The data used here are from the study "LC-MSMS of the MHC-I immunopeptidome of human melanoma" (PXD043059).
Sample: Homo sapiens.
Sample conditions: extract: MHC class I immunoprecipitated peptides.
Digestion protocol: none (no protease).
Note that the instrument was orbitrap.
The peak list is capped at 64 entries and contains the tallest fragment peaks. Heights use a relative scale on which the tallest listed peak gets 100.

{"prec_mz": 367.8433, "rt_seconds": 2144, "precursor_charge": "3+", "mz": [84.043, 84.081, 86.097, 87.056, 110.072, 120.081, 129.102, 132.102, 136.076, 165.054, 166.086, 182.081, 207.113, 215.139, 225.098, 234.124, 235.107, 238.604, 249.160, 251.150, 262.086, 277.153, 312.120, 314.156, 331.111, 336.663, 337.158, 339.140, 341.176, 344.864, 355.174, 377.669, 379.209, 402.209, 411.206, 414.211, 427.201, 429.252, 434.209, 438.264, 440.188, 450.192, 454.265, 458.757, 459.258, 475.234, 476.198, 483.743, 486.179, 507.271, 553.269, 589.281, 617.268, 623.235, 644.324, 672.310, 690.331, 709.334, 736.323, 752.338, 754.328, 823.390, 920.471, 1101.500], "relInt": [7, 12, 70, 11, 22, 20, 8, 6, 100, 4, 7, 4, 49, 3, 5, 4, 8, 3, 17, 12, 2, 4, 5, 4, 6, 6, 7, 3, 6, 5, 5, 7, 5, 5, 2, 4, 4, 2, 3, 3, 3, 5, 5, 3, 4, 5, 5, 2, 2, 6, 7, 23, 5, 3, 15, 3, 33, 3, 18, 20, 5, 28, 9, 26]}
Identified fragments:
86.097	L/I immonium
87.056	N immonium
110.072	H immonium
132.102	y(1)
136.076	Y immonium
207.113	a(2)
215.139	y(2)-CH4SO
225.098	internal HS
234.124	b(4)-H2O^2
235.107	b(2)
249.160	internal YL-CO
251.150	internal LH
262.086	internal NM[Oxidation]
277.153	internal YL
339.140	internal SHN
355.174	b(6)^2
377.669	y(6)^2
402.209	y(7)-CH4SO^2
414.211	internal YLH
434.209	y(7)^2
476.198	internal HSHN
486.179	internal SHNM[Oxidation]
553.269	y(5)-CH4SO
617.268	y(5)
690.331	y(6)-CH4SO
709.334	b(6)
736.323	y(6)-H2O
754.328	y(6)
823.390	b(7)
Rank 1: AYLHSHNM[Oxidation]I - 0.99
Chemical formula: C48H72N14O14S
Calculated monoisotopic mass: 1100.5073 Da
Intensity explained: 64%
Bonds covered: 6 of 8
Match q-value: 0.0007
From protein: Serine/threonine-protein kinase TAO2 (TAOK2, Q9UL54)
Location: 140-148
Taxon: Homo sapiens
Precursor neutral mass: 1100.508 Da
Order not shown by the fragments: A1-Y2, S5-H6